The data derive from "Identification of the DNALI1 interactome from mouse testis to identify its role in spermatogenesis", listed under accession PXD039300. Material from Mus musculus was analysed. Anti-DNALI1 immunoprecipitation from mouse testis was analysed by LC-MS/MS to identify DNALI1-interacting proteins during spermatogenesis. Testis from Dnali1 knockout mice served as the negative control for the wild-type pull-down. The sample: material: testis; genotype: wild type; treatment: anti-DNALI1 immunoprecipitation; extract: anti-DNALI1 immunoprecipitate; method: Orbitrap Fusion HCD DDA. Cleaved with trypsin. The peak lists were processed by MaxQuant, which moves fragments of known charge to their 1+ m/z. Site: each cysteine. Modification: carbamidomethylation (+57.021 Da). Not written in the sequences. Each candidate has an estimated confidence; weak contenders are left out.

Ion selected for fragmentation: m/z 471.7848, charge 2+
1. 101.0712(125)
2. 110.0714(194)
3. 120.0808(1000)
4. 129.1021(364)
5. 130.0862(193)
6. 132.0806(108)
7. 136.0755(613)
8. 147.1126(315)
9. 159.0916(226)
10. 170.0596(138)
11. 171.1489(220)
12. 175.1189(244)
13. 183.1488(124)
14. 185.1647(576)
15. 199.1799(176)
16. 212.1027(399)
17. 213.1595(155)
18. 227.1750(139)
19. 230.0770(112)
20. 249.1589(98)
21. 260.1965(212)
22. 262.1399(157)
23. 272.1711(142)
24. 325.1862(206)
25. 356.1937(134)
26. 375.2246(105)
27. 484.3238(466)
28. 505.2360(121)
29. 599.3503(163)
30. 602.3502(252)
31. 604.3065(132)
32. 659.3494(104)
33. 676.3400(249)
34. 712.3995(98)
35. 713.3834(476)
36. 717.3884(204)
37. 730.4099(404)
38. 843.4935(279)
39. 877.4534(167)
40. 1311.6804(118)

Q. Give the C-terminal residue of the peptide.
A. K (lysine).

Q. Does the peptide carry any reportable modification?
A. Nope.

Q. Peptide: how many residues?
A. Peptide length = 8 residues.

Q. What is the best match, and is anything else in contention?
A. VLQNLLDK (confidence 99%)

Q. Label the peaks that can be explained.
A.
mz,ion
147.11,y1
262.14,y2
375.22,y3
602.35,y5
730.41,y6
843.49,y7
213.16,b2
129.10,y1-H2O
130.09,y1-NH3
712.40,y6-H2O
713.38,y6-NH3
185.16,a2
356.19,internal-LQN
101.07,Imm-Q

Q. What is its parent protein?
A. Histone H1.9 (H1-9, Q9QYL0), residues 81 to 88 (other genes whose proteins hold it: 1).

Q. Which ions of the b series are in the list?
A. b2.

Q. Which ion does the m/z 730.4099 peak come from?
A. m/z: 730.4099 | Ion: y6 | Description: the last 6 residues (QNLLDK), charge 1+

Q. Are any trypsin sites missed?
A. There are none.